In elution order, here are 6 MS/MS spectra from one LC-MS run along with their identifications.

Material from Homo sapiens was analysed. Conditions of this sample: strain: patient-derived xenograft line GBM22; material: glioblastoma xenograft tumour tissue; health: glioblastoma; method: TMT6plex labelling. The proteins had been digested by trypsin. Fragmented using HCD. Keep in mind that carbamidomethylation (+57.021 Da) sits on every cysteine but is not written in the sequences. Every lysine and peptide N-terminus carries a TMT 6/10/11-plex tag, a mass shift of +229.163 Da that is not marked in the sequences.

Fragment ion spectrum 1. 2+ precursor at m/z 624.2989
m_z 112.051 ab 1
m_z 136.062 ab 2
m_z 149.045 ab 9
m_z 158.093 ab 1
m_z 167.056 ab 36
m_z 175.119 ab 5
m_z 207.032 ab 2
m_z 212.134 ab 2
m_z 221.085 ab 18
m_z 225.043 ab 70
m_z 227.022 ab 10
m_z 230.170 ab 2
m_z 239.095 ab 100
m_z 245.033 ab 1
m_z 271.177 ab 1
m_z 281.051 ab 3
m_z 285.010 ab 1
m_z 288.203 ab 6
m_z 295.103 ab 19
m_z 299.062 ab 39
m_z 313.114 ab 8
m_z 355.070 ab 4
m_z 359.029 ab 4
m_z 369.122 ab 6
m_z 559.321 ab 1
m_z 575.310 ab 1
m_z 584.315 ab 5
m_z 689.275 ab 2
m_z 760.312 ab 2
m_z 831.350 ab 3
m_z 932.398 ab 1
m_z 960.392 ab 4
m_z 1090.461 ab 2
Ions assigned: {"158.093": "y1-NH3", "175.119": "y1", "230.170": "cleaved tag", "271.177": "y2-NH3", "288.203": "y2", "559.321": "y5", "575.310": "p-H3PO4++", "689.275": "b3", "760.312": "b4", "831.350": "b5", "932.398": "a6", "960.392": "b6"}
Matches: {"Y[+79.9663]SEAAELR": "probable"}
Modifications: phosphorylation on Y1; Mass error: +2.8 ppm; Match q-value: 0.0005; Species: Homo sapiens; Measured neutral mass: 1246.583 Da

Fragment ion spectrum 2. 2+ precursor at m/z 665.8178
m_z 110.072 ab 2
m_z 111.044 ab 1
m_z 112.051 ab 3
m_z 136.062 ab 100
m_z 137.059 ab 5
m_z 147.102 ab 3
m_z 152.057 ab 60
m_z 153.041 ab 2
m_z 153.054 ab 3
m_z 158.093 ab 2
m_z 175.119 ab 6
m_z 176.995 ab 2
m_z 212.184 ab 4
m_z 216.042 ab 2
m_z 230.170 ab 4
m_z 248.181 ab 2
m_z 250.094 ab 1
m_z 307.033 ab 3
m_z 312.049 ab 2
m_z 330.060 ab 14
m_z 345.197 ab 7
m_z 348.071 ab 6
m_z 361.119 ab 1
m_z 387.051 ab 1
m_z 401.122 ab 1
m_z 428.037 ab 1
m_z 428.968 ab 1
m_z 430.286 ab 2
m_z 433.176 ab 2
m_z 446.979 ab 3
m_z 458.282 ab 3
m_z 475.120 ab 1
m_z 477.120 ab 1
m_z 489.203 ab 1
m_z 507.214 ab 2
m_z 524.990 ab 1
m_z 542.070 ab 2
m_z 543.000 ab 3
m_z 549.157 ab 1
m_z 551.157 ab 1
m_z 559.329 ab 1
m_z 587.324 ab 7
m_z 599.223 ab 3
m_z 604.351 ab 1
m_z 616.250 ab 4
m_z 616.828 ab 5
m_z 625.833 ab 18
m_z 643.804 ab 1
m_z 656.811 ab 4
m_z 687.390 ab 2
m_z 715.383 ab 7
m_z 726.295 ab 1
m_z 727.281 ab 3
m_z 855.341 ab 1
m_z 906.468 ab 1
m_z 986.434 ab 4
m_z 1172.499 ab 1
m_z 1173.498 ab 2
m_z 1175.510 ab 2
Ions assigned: {"158.093": "y1-NH3", "175.119": "y1", "216.042": "immonium Y(ph)", "230.170": "cleaved tag", "345.197": "b1", "401.122": "y2-NH3", "430.286": "a2", "458.282": "b2", "559.329": "a3", "587.324": "b3", "599.223": "y4-NH3", "616.250": "y4", "616.828": "p-H3PO4++", "656.811": "p-H2O++", "687.390": "a4", "715.383": "b4", "726.295": "y5-H2O", "727.281": "y5-NH3", "855.341": "y6-H2O", "986.434": "y7"}
Matches: {"DLEQPTY[+79.9663]R": "confident"}
Modifications: phosphorylation on Y7; Mass error: +3.1 ppm; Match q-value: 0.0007; Species: Homo sapiens; Measured neutral mass: 1329.621 Da

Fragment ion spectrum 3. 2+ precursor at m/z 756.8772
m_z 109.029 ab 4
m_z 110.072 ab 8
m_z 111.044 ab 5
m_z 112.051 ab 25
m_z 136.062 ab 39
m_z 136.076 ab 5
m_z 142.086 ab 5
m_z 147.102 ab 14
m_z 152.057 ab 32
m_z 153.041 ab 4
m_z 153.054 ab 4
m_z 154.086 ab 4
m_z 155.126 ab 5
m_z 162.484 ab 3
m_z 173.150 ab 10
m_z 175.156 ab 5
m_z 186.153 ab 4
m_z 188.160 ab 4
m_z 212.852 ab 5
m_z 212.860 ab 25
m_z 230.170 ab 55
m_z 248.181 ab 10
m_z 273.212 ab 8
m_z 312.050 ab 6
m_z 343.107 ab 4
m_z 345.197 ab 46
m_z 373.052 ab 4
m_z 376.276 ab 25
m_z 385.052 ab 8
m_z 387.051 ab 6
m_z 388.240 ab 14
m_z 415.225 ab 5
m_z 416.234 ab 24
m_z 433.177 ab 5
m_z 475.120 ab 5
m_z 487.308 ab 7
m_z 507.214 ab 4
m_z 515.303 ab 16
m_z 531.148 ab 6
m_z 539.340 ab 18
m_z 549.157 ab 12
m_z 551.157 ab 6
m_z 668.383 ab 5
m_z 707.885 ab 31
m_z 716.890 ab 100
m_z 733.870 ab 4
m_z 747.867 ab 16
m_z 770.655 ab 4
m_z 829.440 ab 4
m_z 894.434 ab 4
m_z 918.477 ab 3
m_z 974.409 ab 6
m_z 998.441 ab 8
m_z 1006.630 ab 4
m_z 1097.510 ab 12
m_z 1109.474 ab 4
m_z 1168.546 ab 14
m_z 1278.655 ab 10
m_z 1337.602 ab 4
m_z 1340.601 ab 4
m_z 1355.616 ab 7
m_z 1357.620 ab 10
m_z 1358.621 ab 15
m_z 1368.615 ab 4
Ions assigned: {"136.076": "immonium Y", "230.170": "cleaved tag", "345.197": "b1", "376.276": "y1", "388.240": "a2", "416.234": "b2", "487.308": "a3", "515.303": "b3", "539.340": "y2", "668.383": "y3", "707.885": "p-H3PO4++", "747.867": "p-H2O++", "974.409": "b6", "998.441": "y5", "1097.510": "y6", "1168.546": "y7"}
Matches: {"DAVY[+79.9663]SEYK": "confident"}
Modifications: phosphorylation on Y4; Mass error: +5.5 ppm; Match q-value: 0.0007; Species: Homo sapiens; Measured neutral mass: 1511.740 Da

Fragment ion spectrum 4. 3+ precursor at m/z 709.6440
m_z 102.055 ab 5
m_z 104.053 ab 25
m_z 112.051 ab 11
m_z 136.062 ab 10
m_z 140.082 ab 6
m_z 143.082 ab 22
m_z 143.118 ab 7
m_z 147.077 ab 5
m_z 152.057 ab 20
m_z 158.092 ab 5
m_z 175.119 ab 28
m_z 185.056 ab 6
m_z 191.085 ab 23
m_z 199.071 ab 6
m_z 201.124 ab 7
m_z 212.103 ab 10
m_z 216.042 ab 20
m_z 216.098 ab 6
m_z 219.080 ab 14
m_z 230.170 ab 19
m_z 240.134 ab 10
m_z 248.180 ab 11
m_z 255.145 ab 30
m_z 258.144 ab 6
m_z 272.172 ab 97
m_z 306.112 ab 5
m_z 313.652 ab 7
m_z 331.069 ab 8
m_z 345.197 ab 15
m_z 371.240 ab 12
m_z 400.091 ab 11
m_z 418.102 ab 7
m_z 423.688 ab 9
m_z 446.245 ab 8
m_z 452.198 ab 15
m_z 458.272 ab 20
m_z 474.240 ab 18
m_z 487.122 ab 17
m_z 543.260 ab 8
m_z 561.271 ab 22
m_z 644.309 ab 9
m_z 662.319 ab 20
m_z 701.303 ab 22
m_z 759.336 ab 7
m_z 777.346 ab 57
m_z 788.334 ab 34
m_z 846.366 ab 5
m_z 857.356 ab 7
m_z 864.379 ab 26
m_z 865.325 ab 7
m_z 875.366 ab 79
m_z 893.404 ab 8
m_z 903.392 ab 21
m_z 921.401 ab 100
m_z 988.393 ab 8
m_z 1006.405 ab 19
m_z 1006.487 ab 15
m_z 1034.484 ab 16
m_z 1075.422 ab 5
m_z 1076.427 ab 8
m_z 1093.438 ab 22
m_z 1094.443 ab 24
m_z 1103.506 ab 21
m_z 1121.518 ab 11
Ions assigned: {"102.055": "immonium E", "104.053": "immonium M", "158.092": "y1-NH3", "175.119": "y1", "191.085": "internal SM-CO", "201.124": "internal LS", "216.042": "immonium Y(ph)", "219.080": "internal SM", "230.170": "cleaved tag", "240.134": "internal SGL-H2O", "255.145": "y2-NH3", "258.144": "internal SGL", "272.172": "y2", "306.112": "internal SMS", "331.069": "internal SY[+79.9663]", "345.197": "b1", "371.240": "y3", "400.091": "internal SSY[+79.9663]-H2O", "418.102": "internal SSY[+79.9663]", "446.245": "a2", "458.272": "y4", "474.240": "b2", "543.260": "b3-H2O", "561.271": "b3", "644.309": "b4-H2O", "662.319": "b4", "701.303": "y5", "759.336": "b5-H2O", "777.346": "b5", "788.334": "y6", "846.366": "b6-H2O", "857.356": "y7-H2O", "864.379": "b6", "875.366": "y7", "893.404": "a7", "903.392": "b7-H2O", "921.401": "b7", "988.393": "y8-H2O", "1006.405": "y8", "1006.487": "a8", "1034.484": "b8", "1075.422": "y9-H2O", "1093.438": "y9", "1094.443": "y9 isotope", "1103.506": "b9-H2O", "1121.518": "b9"}
Matches: {"DESTDSGLSMSSY[+79.9663]SVPR": "confident"}
Modifications: phosphorylation on Y13; Mass error: +1.1 ppm; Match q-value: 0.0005; Species: Homo sapiens; Measured neutral mass: 2125.910 Da

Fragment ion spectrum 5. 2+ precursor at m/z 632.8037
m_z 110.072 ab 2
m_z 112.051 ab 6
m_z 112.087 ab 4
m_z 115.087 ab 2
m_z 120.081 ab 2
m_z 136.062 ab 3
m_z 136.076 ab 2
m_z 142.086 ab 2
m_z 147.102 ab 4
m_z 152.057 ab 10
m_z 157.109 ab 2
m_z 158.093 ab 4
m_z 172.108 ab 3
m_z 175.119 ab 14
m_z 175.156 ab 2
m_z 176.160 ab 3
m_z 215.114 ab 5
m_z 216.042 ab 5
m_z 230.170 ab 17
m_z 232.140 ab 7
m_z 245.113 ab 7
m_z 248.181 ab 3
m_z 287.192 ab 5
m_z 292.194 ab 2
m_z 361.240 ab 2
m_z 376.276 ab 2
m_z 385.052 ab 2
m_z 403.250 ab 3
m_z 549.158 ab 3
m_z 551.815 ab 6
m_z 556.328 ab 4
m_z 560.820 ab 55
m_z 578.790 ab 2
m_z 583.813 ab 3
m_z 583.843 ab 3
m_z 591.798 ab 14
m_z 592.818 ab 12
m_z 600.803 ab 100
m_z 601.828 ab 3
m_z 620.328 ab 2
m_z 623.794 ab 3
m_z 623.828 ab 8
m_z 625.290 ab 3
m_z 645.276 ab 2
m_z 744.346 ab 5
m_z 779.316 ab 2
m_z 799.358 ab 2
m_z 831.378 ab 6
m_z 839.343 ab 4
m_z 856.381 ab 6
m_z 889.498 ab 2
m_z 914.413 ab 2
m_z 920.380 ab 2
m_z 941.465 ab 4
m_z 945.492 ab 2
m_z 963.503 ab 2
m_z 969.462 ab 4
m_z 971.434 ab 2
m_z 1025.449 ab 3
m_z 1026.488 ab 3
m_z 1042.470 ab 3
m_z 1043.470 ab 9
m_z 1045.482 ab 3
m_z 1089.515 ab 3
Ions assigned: {"112.087": "immonium R-NH3", "136.076": "immonium Y", "157.109": "y1-H2O", "158.093": "y1-NH3", "175.119": "y1", "215.114": "y2-NH3", "216.042": "immonium Y(ph)", "230.170": "cleaved tag", "232.140": "y2", "287.192": "b1", "556.328": "b4-CH4SO", "583.813": "p-H3PO4++", "600.803": "p-CH4SO++", "620.328": "b4", "623.794": "p-H2O++", "645.276": "y5", "744.346": "y6", "799.358": "b5-CH4SO", "831.378": "y7", "856.381": "b6-CH4SO", "914.413": "y8-CH4SO", "920.380": "b6", "969.462": "b7-CH4SO", "1026.488": "b8-CH4SO"}
Matches: {"GM[+15.9949]SVY[+79.9663]GLGR": "probable"}
Modifications: oxidation on M2 and phosphorylation on Y5; Mass error: +3.4 ppm; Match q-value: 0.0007; Species: Homo sapiens; Measured neutral mass: 1263.593 Da

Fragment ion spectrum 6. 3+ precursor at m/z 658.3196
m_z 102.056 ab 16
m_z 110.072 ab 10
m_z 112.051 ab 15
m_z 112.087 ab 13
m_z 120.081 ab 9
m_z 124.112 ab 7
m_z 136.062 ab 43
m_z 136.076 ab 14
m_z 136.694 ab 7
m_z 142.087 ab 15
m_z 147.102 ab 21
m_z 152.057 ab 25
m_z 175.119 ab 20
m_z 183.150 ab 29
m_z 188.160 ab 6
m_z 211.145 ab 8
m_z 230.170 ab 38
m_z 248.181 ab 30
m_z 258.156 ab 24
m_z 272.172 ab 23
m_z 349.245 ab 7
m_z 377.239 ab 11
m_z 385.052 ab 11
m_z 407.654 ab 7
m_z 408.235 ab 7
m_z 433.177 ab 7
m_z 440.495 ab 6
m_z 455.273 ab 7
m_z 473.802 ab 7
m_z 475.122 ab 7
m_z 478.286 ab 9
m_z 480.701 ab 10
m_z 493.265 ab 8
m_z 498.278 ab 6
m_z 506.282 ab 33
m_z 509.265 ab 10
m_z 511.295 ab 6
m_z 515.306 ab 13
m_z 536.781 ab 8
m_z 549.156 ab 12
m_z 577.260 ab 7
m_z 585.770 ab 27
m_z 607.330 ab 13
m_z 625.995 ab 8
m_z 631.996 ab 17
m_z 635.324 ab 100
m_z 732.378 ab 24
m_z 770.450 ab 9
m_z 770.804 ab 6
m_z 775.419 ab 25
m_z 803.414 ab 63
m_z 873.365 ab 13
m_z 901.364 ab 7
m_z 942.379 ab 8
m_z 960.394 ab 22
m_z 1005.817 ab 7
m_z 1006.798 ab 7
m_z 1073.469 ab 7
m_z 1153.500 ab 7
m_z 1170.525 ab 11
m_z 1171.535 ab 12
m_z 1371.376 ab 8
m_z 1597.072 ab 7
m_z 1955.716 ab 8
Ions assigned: {"102.056": "immonium E", "112.087": "immonium R-NH3", "120.081": "immonium F", "136.076": "immonium Y", "175.119": "y1", "183.150": "internal PL-CO", "211.145": "internal PL", "230.170": "cleaved tag", "258.156": "y4++", "272.172": "y2", "349.245": "a1", "377.239": "b1", "478.286": "a2", "480.701": "y7++", "498.278": "y4-NH3", "506.282": "b2", "515.306": "y4", "577.260": "y9-NH3++", "585.770": "y9++", "607.330": "a3", "635.324": "b3", "732.378": "b4", "775.419": "a5", "803.414": "b5", "873.365": "y6", "942.379": "y7-H2O", "960.394": "y7", "1073.469": "y8", "1153.500": "y9-NH3", "1170.525": "y9", "1171.535": "y9 isotope"}
Matches: {"FEEPAPLSY[+79.9663]DSRPR": "confident"}
Modifications: phosphorylation on Y9; Mass error: +3.8 ppm; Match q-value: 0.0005; Species: Homo sapiens; Measured neutral mass: 1971.937 Da